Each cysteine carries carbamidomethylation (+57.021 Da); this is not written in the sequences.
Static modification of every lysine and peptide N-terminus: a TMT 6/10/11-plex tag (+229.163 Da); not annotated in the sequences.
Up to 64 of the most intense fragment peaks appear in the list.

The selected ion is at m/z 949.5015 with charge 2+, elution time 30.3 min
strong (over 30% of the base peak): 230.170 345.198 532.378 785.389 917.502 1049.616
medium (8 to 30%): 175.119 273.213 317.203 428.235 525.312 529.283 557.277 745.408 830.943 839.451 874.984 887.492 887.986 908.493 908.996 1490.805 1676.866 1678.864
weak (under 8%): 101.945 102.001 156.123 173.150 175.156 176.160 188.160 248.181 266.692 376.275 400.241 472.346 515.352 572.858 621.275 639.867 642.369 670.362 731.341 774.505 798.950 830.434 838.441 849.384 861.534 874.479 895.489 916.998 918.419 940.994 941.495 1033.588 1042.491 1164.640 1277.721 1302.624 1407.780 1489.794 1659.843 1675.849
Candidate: DM[Oxidation]ELDTSSIEKR 99%
Mods: oxidation on M2; Formula: C73[13C]8H138N18[15N]2O29S; Calculated mass: 1896.9868 Da; Mass error: +0.8 ppm; Matched intensity: 61%; Bond coverage: 8 of 11; Source protein: Ryanodine receptor 1 (Ryr1, E9PZQ0); Position in protein: 2944-2955; Taxon: Mus musculus; Residues the ladder does not order: M2-E3, T6-S7, I9-E10
Peaks accounted for: 175.119 y1; 230.170 whole tag; 317.203 a1; 345.198 b1; 428.235 b2-CH4SO; 515.352 y2-NH3; 525.312 y7^2+; 532.378 y2; 557.277 b3-CH4SO; 621.275 b3; 670.362 b4-CH4SO; 774.505 y4; 785.389 b5-CH4SO; 849.384 b5; 861.534 y5; 917.502 precursor-CH4SO^2+; 940.994 precursor-NH3^2+; 1049.616 y7; 1164.640 y8; 1277.721 y9; 1302.624 b10-CH4SO

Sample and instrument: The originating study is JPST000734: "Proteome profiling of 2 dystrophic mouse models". Sample from Mus musculus. The sample: strain: C57BL/6 background; material: tibialis anterior muscle; health: mixed: healthy and Duchenne muscular dystrophy models; time: 80 weeks of age; multiplexed genotypes: wild type, mdx, mdx52 (3 mice each); fraction: IEF fraction 32. The peptides result from digestion with trypsin. Data were collected with HCD fragmentation on Q Exactive.